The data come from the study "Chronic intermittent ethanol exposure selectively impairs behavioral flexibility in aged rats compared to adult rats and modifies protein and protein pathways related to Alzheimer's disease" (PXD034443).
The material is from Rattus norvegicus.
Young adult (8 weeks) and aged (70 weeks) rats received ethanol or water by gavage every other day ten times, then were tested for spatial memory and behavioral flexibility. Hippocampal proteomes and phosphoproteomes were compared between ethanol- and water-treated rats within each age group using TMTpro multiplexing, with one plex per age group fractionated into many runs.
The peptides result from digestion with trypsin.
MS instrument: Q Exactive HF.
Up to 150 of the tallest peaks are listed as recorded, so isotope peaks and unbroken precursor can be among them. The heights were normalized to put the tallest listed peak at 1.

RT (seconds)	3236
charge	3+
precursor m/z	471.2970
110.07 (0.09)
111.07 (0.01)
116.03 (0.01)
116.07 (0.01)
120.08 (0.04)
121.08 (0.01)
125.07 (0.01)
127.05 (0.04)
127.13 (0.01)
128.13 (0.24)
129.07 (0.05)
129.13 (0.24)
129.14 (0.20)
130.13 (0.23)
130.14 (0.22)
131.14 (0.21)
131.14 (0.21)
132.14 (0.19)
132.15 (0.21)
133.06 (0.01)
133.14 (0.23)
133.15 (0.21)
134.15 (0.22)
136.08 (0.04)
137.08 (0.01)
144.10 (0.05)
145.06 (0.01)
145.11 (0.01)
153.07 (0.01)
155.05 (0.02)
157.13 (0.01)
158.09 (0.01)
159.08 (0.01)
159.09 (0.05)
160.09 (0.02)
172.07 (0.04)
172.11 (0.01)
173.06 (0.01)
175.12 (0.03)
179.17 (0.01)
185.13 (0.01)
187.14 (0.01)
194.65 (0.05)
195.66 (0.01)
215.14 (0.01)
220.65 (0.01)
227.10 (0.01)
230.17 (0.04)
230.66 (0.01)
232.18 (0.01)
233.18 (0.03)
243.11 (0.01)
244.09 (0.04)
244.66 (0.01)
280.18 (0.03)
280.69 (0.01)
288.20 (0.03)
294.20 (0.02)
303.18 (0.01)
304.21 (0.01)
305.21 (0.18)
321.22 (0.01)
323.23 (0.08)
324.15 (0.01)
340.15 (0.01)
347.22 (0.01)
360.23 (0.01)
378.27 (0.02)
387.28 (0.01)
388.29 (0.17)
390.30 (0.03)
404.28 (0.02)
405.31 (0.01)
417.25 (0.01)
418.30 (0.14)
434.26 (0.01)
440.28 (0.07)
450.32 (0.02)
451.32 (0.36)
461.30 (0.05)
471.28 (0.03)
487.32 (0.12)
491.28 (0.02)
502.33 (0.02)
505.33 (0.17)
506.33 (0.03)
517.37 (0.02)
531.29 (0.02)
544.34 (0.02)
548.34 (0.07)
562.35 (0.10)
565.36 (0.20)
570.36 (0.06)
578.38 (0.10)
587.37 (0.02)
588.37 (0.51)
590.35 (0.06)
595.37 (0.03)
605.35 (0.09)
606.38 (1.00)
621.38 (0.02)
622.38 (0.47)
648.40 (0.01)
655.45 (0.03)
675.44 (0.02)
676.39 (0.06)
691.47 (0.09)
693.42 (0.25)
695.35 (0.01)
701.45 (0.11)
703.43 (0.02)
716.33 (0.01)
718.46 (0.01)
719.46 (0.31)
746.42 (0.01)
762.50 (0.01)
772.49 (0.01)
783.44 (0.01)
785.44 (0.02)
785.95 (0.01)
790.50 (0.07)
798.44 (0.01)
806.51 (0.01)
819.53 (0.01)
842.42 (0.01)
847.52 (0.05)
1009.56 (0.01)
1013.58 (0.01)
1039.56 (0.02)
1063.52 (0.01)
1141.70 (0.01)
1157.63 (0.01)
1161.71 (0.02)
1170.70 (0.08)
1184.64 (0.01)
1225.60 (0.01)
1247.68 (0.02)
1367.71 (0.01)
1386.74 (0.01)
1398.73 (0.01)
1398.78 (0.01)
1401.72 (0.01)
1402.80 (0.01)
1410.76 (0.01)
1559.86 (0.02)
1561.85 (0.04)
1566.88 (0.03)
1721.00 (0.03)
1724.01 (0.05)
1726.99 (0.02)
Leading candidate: [+304.2071]-LSTIAGNK[+304.2071] [99%]
Modifications: a TMTpro tag on the N-terminus and a TMTpro tag on K8
Monoisotopic mass: 1410.8692 Da
Error: +0.0 ppm
Share of listed intensity explained: 76%
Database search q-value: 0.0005
Measured neutral mass: 1410.869 Da
Order not fixed by the main ion series: none
Peaks accounted for: y1+ +K[+304.2071] 451.32; y2+ +N 565.36; y3+ +G 622.38; y4+ +A 693.42; y4++ 347.22; y5+ +I 806.51; b1+ +[+304.2071]-L 418.30; b2+ +S 505.33; b3+ +T 606.38; b4+ +I 719.46; b5+ +A 790.50; b6+ +G 847.52; y2-NH3+ 548.34; y3-NH3+ 605.35; y3-NH3++ 303.18; y4-NH3+ 676.39; b2-H2O+ 487.32; b3-H2O+ 588.37; b4-H2O+ 701.45; b5-H2O+ 772.49; a1+ 390.30; a3+ 578.38; a4+ 691.47; a5+ 762.50; a6+ 819.53; int AG 129.07; int IA-CO 157.13; int GN 172.07; int IA 185.13; int TI-CO 187.14; int TI 215.14; int AGN 243.11; whole tag 305.21; reporter ion 127.13; reporter ion 128.13; reporter ion 129.13; reporter ion 129.14; reporter ion 130.13; reporter ion 130.14; reporter ion 131.14; reporter ion 131.14; reporter ion 132.14; reporter ion 132.15; reporter ion 133.14; reporter ion 133.15; reporter ion 134.15